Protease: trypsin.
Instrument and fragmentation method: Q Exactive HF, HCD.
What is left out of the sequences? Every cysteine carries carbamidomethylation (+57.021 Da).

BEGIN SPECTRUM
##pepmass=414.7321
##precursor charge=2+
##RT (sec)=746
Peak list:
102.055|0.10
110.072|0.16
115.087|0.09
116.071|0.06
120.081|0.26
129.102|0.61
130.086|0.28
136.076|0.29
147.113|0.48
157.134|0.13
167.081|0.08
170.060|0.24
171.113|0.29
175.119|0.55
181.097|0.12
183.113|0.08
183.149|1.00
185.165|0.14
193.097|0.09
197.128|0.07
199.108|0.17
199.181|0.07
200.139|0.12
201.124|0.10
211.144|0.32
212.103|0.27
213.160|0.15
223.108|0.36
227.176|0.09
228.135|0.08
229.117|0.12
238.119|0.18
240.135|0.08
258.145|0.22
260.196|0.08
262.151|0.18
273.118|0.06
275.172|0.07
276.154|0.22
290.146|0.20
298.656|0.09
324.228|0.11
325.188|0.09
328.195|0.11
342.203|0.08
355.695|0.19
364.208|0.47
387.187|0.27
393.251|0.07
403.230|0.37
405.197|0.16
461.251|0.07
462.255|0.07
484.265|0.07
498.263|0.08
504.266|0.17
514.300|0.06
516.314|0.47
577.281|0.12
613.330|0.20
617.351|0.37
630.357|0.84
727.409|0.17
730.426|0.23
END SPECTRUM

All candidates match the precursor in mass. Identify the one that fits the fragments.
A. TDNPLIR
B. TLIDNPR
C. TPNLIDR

The answer is C.

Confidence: firm, 99%
Peaks accounted for: [(630.357, "y5"), (175.119, "y1"), (364.208, "y6++"), (516.314, "y4"), (403.230, "y3"), (171.113, "a2"), (613.330, "y5-NH3"), (290.146, "y2"), (355.695, "y6-NH3++"), (199.108, "b2"), (727.409, "y6"), (181.097, "b2-H2O"), (325.188, "int PNL"), (342.203, "int LID"), (273.118, "y2-NH3")]